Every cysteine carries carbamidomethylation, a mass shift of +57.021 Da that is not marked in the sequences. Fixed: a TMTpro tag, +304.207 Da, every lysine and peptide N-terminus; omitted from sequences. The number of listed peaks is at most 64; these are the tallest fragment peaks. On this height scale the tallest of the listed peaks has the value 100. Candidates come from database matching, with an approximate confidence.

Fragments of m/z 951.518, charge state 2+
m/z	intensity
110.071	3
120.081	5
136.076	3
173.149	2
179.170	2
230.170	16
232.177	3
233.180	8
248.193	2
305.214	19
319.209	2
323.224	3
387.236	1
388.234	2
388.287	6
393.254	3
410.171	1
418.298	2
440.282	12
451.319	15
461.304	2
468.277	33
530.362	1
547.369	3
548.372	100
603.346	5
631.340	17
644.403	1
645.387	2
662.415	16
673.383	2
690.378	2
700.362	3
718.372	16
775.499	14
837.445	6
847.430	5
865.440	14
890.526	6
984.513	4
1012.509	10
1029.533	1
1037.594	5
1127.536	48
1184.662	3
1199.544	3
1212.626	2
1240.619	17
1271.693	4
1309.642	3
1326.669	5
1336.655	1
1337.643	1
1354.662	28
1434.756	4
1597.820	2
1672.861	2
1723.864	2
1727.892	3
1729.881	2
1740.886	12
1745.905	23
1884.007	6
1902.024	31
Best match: YYSFFDLNPK [firm, 99%]
Chemical formula: C80[13C]14H134N14[15N]4O23; Calculated mass: 1901.0220 Da; Intensity explained: 80%; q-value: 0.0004
Peak labels: [(120.081, "imm(F)"), (136.076, "imm(Y)"), (305.214, "tag ion"), (410.171, "internal FFD"), (440.282, "a_1"), (451.319, "y_1"), (468.277, "b_1"), (530.362, "y_2-H2O"), (548.372, "y_2"), (603.346, "a_2"), (631.340, "b_2"), (644.403, "y_3-H2O"), (645.387, "y_3-NH3"), (662.415, "y_3"), (690.378, "a_3"), (700.362, "b_3-H2O"), (718.372, "b_3"), (775.499, "y_4"), (837.445, "a_4"), (847.430, "b_4-H2O"), (865.440, "b_4"), (890.526, "y_5"), (984.513, "a_5"), (1012.509, "b_5"), (1037.594, "y_6"), (1127.536, "b_6"), (1184.662, "y_7"), (1212.626, "a_7"), (1240.619, "b_7"), (1271.693, "y_8"), (1326.669, "a_8"), (1336.655, "b_8-H2O"), (1337.643, "b_8-NH3"), (1354.662, "b_8"), (1434.756, "y_9"), (1902.024, "precursor")]

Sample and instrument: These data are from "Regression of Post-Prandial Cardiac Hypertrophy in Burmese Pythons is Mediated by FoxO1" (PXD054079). Material from Python bivittatus was analysed. Recorded for this sample: material: heart ventricle tissue; mixed: pooled feeding timepoints (TMT multiplex). Peptides were produced with trypsin as the protease. Instrument | Q Exactive HF-X. Where isotope peaks gave a fragment's charge, it was converted to its singly charged m/z.